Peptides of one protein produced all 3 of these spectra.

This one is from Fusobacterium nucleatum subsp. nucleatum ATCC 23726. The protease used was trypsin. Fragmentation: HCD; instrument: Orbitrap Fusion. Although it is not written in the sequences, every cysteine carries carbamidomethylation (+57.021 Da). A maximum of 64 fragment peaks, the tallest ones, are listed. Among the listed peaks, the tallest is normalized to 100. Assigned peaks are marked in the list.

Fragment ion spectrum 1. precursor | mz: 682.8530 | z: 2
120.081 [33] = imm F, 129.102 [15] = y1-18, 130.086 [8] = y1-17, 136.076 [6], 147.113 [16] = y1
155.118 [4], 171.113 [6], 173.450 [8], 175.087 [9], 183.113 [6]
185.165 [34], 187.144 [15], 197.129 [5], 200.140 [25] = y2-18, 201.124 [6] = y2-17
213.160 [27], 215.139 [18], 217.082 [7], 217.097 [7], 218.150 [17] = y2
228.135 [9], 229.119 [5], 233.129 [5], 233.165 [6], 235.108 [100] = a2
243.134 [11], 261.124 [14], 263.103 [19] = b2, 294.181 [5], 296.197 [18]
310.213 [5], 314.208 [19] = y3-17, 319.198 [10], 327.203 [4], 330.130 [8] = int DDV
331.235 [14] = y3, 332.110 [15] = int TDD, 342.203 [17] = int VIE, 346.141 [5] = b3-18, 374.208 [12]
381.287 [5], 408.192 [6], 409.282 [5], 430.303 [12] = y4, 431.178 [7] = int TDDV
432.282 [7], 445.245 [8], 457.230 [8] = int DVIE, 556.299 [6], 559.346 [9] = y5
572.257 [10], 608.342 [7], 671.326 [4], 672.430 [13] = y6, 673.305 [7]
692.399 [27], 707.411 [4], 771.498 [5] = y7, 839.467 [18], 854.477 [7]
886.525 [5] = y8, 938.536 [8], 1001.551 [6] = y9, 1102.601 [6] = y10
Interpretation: DFTDDVIEVIAK
Match probability: 0.99
Probable second peptide in the scan: VLTLVFPYIATK (2+, m/z 682.91): 213.160 is b2, 319.198 is y3, 432.282 is y4, 692.399 is y6, 839.467 is y7, 938.536 is y8

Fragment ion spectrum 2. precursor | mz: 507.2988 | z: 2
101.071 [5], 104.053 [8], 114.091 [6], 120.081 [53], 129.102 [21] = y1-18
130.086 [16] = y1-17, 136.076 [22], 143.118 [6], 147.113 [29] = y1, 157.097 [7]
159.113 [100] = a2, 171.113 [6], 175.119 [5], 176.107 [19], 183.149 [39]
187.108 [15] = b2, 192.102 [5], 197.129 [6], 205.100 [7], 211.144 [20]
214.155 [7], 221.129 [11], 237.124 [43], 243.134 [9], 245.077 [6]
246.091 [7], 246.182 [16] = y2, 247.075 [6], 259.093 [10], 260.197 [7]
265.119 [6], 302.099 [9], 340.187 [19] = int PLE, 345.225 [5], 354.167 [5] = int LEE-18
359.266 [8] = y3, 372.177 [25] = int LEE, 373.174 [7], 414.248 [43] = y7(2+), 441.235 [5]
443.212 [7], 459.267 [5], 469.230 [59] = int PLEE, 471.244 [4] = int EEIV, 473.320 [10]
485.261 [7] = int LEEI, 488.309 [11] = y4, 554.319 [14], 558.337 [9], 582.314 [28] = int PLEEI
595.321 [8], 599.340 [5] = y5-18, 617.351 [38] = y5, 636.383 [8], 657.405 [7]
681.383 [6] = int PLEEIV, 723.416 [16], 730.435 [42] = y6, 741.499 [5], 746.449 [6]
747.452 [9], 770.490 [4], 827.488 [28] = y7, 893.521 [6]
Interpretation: SVPLEEIVK
Match probability: 0.99

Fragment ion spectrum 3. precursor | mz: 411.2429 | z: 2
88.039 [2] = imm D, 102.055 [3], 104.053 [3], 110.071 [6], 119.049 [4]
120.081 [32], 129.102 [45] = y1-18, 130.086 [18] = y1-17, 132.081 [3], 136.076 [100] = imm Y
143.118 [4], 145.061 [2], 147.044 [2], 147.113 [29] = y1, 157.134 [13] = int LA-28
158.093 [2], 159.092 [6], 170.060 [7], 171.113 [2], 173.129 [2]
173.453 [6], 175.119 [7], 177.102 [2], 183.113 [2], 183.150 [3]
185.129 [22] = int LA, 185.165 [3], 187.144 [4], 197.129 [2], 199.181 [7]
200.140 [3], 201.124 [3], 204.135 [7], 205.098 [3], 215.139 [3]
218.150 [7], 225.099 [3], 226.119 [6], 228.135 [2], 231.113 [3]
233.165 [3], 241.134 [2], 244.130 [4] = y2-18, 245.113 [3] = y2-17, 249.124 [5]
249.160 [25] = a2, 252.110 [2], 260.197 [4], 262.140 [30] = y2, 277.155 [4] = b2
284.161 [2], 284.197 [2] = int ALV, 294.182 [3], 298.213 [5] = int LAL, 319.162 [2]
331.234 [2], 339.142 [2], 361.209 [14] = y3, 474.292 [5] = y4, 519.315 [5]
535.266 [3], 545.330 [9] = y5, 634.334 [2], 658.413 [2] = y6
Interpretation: YLALVDK
Match probability: 0.99

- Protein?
  tRNA-2-methylthio-N(6)-dimethylallyladenosine synthase (miaB, Q8RG43).

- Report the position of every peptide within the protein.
  SVPLEEIVK (172-180), DFTDDVIEVIAK (238-249), YLALVDK (281-287).

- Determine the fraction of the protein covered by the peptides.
  Of the 435 residues in the protein, the peptides cover 28, or 6%.